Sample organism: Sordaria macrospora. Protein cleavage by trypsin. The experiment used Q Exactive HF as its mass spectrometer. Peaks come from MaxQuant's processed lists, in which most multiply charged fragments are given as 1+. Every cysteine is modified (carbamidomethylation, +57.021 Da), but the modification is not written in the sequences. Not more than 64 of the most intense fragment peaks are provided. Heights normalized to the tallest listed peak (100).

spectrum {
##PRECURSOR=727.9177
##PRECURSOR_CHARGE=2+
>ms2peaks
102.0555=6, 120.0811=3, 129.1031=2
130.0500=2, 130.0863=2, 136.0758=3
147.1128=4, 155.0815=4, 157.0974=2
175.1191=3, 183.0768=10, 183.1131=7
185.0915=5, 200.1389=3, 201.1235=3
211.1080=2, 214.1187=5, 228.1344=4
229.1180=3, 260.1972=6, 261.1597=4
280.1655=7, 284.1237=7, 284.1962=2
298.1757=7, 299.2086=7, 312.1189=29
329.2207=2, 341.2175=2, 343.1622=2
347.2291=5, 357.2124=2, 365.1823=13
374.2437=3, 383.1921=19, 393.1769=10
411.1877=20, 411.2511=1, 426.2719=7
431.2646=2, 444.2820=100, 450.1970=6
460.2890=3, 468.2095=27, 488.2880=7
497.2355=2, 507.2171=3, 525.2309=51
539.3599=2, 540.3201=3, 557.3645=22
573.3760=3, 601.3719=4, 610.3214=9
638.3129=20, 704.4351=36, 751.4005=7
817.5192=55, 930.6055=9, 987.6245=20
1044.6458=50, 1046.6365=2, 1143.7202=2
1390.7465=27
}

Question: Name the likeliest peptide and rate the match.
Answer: [-17.0265]-QAEVGGIIFLPSIK (confident, 99%)

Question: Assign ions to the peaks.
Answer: 102.0555 = immonium E, 120.0811 = immonium F, 129.1031 = y1-H2O, 130.0863 = y1-NH3, 147.1128 = y1, 155.0815 = a2, 157.0974 = VG internal, 183.0768 = b2, 183.1131 = SI-H2O internal, 185.0915 = PS internal, 201.1235 = SI internal, 211.1080 = EV-H2O internal, 214.1187 = VGG internal, 228.1344 = GGI internal, 229.1180 = EV internal, 260.1972 = y2, 261.1597 = IF internal, 280.1655 = LPS-H2O internal, 284.1237 = a3, 284.1962 = GII internal, 298.1757 = LPS internal, 312.1189 = b3, 329.2207 = y3-H2O, 341.2175 = GGII internal, 343.1622 = EVGG internal, 347.2291 = y3, 374.2437 = IIF internal, 383.1921 = a4, 393.1769 = b4-H2O, 411.1877 = b4, 426.2719 = y4-H2O, 431.2646 = GIIF internal, 444.2820 = y4, 450.1970 = b5-H2O, 468.2095 = b5, 497.2355 = a6, 507.2171 = b6-H2O, 525.2309 = b6, 539.3599 = y5-H2O, 557.3645 = y5, 610.3214 = a7, 638.3129 = b7, 704.4351 = y6, 751.4005 = b8, 817.5192 = y7, 930.6055 = y8, 987.6245 = y9, 1044.6458 = y10, 1143.7202 = y11

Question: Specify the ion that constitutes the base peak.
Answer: Identity of m/z 444.2820: y4 - the last 4 residues (PSIK), charge 1+.

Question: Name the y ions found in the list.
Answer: y1, y2, y3, y4, y5, y6, y7, y8, y9, y10 and y11.